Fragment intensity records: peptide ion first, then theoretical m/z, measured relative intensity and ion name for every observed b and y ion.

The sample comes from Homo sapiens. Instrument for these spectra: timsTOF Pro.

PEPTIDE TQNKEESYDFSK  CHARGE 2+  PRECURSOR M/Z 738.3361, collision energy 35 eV
> 230.114   91% b2
> 234.145   100% y2
> 344.156   68% b3
> 381.213   61% y3
> 472.251   34% b4
> 496.240   60% y4
> 601.294   59% b5
> 659.304   11% y5
> 730.337   22% b6
> 746.336   54% y6
> 817.369   11% b7
> 875.378   82% y7
> 980.432   21% b8
> 1004.421   49% y8
> 1095.459   9% b9
> 1132.516   18% y9
> 1242.527   36% b10
> 1246.559   29% y10

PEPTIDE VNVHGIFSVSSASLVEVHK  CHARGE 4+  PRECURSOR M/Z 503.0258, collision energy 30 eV
> 284.172   36% y2
> 313.187   24% b3
> 362.721   82% y6(2+)
> 450.246   48% b4
> 507.267   31% b5
> 512.283   26% y4
> 520.780   60% b10(2+)
> 611.351   65% y5
> 620.352   42% b6
> 724.435   26% y6
> 767.420   26% b7
> 811.467   58% y7
> 854.452   100% b8
> 882.504   38% y8
> 953.520   30% b9
> 955.510   11% y18(2+)
> 969.536   39% y9
> 1056.568   27% y10

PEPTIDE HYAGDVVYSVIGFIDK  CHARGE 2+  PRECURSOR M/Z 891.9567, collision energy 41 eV
> 262.140   82% y2
> 301.130   61% b2
> 372.167   100% b3
> 375.224   33% y3
> 429.188   68% b4
> 522.292   79% y4
> 544.215   71% b5
> 579.314   86% y5
> 643.283   76% b6
> 692.398   75% y6
> 742.352   97% b7
> 791.466   32% y7
> 878.498   81% y8
> 992.447   18% b9
> 1041.562   51% y9
> 1091.516   14% b10
> 1140.630   61% y10
> 1204.600   61% b11
> 1239.698   35% y11
> 1261.621   32% b12
> 1408.690   65% b13
> 1411.747   14% y13
> 1482.784   15% y14

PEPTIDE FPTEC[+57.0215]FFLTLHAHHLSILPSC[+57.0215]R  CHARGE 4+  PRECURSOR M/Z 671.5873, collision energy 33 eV
> 346.176   34% b3
> 422.182   28% y3
> 475.219   15% b4
> 519.234   100% y4
> 541.792   31% y9(2+)
> 610.322   31% y10(2+)
> 632.318   50% y5
> 635.249   29% b5
> 645.840   76% y11(2+)
> 714.370   26% y12(2+)
> 745.403   45% y6
> 770.912   34% y13(2+)
> 782.318   36% b6
> 821.436   30% y14(2+)
> 832.435   33% y7
> 869.912   30% b14(2+)
> 877.978   29% y15(2+)
> 945.519   41% y8
> 951.512   36% y16(2+)
> 969.970   50% b16(2+)
> 1025.046   34% y17(2+)
> 1220.107   25% y20(2+)

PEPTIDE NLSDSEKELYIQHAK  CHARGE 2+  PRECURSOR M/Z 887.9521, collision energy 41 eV
> 228.134   14% b2
> 315.166   60% b3
> 355.209   62% y3
> 483.267   25% y4
> 517.225   68% b5
> 596.352   72% y5
> 646.268   100% b6
> 759.415   50% y6
> 774.363   55% b7
> 872.499   60% y7
> 903.405   59% b8
> 1001.541   27% y8
> 1016.490   59% b9
> 1129.636   34% y9
> 1292.637   11% b11
> 1420.695   34% b12
> 1460.738   12% y12

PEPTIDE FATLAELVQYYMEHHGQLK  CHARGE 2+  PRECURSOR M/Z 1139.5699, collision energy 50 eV
> 219.113   29% b2
> 320.160   91% b3
> 388.255   48% y3
> 433.245   32% b4
> 445.277   62% y4
> 504.282   57% b5
> 582.336   42% y5
> 633.324   100% b6
> 719.395   59% y6
> 746.408   46% b7
> 845.477   35% b8
> 848.437   58% y7
> 973.535   58% b9
> 979.478   81% y8
> 1136.599   48% b10
> 1142.541   68% y9
> 1299.662   16% b11
> 1305.604   33% y10
> 1433.663   71% y11
> 1645.816   29% y13
> 1696.804   49% b14

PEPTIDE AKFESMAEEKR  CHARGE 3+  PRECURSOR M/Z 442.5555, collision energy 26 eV
> 303.214   46% y2
> 316.672   63% y5(2+)
> 347.208   52% b3
> 382.192   28% y6(2+)
> 383.184   32% b7(2+)
> 425.708   50% y7(2+)
> 432.257   100% y3
> 476.250   15% b4
> 490.229   18% y8(2+)
> 512.226   7% b9(2+)
> 561.299   40% y4
> 563.282   18% b5
> 563.763   65% y9(2+)
> 627.811   45% y10(2+)
> 632.336   68% y5
> 694.323   18% b6
> 763.377   37% y6
> 765.360   9% b7
> 850.409   60% y7
> 979.451   26% y8
> 1126.520   9% y9

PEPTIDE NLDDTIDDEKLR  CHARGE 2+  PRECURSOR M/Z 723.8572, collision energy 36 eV
> 228.134   28% b2
> 288.203   64% y2
> 343.161   33% b3
> 416.298   26% y3
> 458.188   51% b4
> 545.341   10% y4
> 559.236   81% b5
> 660.367   50% y5
> 672.320   60% b6
> 775.394   100% y6
> 888.479   46% y7
> 902.374   10% b8
> 989.526   41% y8
> 1031.416   19% b9
> 1104.553   22% y9
> 1159.511   23% b10
> 1219.580   51% y10